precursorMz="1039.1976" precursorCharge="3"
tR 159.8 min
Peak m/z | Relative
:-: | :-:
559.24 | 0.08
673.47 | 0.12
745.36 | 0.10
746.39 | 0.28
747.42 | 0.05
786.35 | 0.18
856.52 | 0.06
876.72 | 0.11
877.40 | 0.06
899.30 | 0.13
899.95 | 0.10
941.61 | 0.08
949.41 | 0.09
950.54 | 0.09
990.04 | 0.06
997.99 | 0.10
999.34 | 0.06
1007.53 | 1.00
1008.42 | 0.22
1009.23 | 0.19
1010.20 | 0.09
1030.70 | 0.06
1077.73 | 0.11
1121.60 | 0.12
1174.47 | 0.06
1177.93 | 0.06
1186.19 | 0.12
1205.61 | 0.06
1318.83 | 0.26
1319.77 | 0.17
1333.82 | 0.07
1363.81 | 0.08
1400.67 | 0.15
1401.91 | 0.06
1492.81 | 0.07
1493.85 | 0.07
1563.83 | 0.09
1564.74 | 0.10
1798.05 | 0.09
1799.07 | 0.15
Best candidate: [+229.1629]-SPTTGLYQQLPHAEELLFDFNYFR (prob. 0.99)
Elemental formula: C143[13C]4H212N33[15N]O41 | Calculated mass: 3114.5654 Da | Bond coverage: 13 of 23 | From protein: NAD-dependent protein deacetylase Sirt2 (PAPYR_2119, A0ABQ8UQV6) | Protein positions: 58-81 | Neutral mass: 3114.571 Da
Matched peaks: 673.47 b5, 746.39 y5, 747.42 y5+i, 786.35 b6, 877.40 b14(2+), 899.30 y14(2+), 941.61 b15(2+), 949.41 b7, 997.99 b16(2+), 1077.73 b8, 1121.60 y8, 1205.61 b9, 1318.83 b10, 1319.77 b10+i, 1363.81 y10, 1400.67 y23(2+), 1492.81 y11, 1493.85 y11+i, 1563.83 y12, 1564.74 y12+i, 1798.05 y14

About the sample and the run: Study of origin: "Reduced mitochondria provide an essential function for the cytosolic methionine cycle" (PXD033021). The sample was prepared from Paratrimastix pyriformis. Experimental condition: material: cells; tmt channels: differential centrifugation subcellular fractions (LOPIT). Digestion was done with trypsin. Run on Orbitrap Fusion, fragmented with CID. Fragments were measured at unit resolution, so match them within 0.5 m/z.